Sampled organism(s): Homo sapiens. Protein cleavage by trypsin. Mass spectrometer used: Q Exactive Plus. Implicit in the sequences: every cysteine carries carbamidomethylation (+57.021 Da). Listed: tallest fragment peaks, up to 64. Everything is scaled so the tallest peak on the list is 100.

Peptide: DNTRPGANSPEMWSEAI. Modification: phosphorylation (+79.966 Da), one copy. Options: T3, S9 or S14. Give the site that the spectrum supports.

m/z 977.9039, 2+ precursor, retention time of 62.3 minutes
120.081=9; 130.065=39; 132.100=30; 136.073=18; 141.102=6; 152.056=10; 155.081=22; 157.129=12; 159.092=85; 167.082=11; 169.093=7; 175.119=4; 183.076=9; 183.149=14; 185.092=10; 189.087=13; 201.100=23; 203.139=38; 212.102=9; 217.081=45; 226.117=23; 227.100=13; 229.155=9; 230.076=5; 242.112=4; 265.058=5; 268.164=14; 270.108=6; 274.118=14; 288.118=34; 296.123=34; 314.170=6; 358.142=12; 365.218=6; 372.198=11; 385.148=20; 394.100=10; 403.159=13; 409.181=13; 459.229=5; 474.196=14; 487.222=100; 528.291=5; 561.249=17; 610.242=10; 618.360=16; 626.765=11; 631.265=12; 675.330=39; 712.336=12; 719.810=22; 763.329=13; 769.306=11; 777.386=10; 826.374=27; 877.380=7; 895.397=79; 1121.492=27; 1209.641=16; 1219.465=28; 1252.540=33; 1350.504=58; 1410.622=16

Judged by b11^2 at 610.242, b11 at 1219.465 and b12 at 1350.504, the fit is to S9 and not to S14. Judged by b4 at 487.222, b7 at 712.336 and b8 at 826.374, the fit is to S9 and not to T3. DNTRPGANS(ph)PEMWSEAI, modified at S9.

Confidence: 0.99
Annotation:
132.100  y1
155.081  internal PG
159.092  Imm-W
189.087  internal SE-28
203.139  y2
217.081  internal SE
226.117  internal PGA
227.100  internal PE
230.076  b2
265.058  internal S(ph)P
270.108  internal SEA-18
274.118  internal WS
288.118  internal SEA
314.170  y3-18
358.142  internal PEM
372.198  internal NTR
385.148  internal WSE-18
394.100  internal S(ph)PE
403.159  internal WSE
459.229  a4
474.196  internal WSEA
487.222  b4
561.249  b11-98^2
610.242  b11^2
626.765  b12-98^2
712.336  b7
719.810  b13-98^2
763.329  b14-98^2
826.374  b8
895.397  b9-98
1121.492  b11-98
1219.465  b11
1252.540  b12-98
1350.504  b12